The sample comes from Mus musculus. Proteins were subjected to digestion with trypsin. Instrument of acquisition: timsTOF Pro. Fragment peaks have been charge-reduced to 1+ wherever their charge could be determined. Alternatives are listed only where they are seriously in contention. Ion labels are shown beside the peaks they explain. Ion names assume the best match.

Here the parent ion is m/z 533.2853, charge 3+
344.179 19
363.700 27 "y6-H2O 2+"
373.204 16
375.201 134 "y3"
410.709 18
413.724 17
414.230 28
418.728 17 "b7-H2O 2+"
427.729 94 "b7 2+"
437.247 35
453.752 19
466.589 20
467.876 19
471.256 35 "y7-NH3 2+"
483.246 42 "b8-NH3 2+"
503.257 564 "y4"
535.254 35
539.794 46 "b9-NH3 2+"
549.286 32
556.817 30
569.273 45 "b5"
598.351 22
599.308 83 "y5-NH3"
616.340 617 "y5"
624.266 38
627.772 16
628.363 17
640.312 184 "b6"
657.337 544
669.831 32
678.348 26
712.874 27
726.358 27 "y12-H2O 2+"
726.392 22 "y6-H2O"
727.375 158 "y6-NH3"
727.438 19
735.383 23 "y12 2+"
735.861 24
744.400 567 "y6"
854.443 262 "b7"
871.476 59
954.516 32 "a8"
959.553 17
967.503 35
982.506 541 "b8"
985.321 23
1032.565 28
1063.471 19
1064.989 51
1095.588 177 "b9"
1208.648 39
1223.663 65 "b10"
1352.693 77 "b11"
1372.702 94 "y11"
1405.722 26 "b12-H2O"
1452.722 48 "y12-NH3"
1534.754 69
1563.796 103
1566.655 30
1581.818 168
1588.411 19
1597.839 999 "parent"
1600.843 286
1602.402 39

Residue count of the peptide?
Its length is 13 residues.

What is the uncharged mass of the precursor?
The value is 1596.834 Da, the product of (m/z − 1.00728) and 3.

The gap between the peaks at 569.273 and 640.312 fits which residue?
The separation is 71.039, consistent with alanine (A) at residue mass 71.037.

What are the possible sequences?
KPPMDAK[+86.0368]QIQEAR
Probability correct: 0.90

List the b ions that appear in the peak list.
b5, b6, b7, b8, b9, b10 and b11.

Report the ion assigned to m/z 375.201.
m/z 375.201 is y3: the last 3 residues (EAR), charge 1+.